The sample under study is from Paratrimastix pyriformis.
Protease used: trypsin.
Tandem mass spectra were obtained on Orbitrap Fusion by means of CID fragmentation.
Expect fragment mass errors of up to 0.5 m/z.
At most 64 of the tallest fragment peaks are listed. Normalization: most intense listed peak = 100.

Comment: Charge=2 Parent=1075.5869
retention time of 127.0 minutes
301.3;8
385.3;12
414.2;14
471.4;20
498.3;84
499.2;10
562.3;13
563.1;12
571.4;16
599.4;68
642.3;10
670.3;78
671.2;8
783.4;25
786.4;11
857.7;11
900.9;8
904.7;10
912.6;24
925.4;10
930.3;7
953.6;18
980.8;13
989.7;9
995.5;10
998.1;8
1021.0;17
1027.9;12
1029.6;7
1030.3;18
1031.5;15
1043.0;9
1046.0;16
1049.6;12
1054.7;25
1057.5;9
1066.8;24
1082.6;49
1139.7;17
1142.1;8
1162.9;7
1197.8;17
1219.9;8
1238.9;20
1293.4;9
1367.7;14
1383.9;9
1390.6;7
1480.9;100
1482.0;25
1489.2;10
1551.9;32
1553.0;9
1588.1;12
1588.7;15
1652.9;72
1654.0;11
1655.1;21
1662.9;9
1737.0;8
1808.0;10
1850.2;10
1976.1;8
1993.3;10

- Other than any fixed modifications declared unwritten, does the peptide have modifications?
  The answer is yes: a TMT 6/10/11-plex tag on the N-terminus.

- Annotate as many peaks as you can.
  301.3 = b_1 | 385.3 = y_3 | 471.4 = b_3 | 498.3 = y_4 | 499.2 = y_4 13C | 571.4 = a_4 | 599.4 = b_4 | 670.3 = y_6 | 671.2 = y_6 13C | 912.6 = y_8 | 953.6 = b_8 | 1066.8 = p-H2O²⁺ | 1082.6 = y_10 | 1139.7 = b_10 | 1197.8 = y_11 | 1238.9 = b_11 | 1367.7 = b_12 | 1383.9 = y_13 | 1480.9 = y_14 or b_13 | 1551.9 = y_15 | 1553.0 = y_15 13C | 1652.9 = b_15 | 1654.0 = b_15 13C | 1662.9 = y_16-NH3 | 1737.0 = y_17 | 1976.1 = b_18

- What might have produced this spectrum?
  [TMT6plex]-ALGQAPGEDAVELGDLPIR
ID confidence: secure, 99%

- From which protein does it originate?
  Uncharacterized protein (PAPYR_1341, A0ABQ8USQ1), residues 1217 to 1235.

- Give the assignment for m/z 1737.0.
  The identity of the m/z 1737.0 peak is y_17: the last 17 residues (GQAPGEDAVELGDLPIR), charge 1+.

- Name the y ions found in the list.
  y3, y4, y6, y8, y10, y11, y13, y15 and y17.